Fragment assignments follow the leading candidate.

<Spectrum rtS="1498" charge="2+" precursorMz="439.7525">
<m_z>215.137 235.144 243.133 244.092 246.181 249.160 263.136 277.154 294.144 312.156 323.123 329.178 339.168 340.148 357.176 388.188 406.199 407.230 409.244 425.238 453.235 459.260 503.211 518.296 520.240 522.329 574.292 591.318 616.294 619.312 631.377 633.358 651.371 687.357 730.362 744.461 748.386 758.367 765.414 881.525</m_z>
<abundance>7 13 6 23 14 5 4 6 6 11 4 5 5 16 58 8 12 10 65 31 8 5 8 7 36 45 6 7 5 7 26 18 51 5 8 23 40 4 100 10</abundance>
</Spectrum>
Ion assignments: 246.18 y2; 409.24 y3; 522.33 y4; 651.37 y5; 765.41 y6; 357.18 b3; 633.36 y5-H2O; 748.39 y6-NH3; 339.17 b3-H2O; 340.15 b3-NH3; 453.24 b4-NH3; 616.29 b5-NH3; 329.18 a3; 215.14 int EI-CO; 235.14 int YV-CO; 243.13 int EI; 244.09 int NE; 249.16 int IY-CO; 263.14 int YV; 277.15 int IY; 388.19 int EIY-H2O; 406.20 int EIY; 520.24 int NEIY
Best candidate: LNEIYVK
P(correct): 0.99
Competing matches: none found
Theoretical neutral mass: 877.4909 Da; Mass error: -0.5 ppm; Intensity explained: 76%; Backbone bonds with an ion: 5 of 6; From protein: ATP-dependent Clp protease proteolytic subunit (clpP, B8GX16); Organism: Caulobacter vibrioides

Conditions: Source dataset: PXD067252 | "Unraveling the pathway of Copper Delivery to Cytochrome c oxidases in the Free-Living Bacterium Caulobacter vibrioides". Species of origin: Caulobacter vibrioides NA1000. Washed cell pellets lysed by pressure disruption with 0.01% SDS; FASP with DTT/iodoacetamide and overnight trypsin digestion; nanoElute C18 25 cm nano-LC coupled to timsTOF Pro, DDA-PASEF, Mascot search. Sample details: strain: NA1000; material: whole cells. Proteins were cut into peptides with trypsin. Instrument | timsTOF Pro.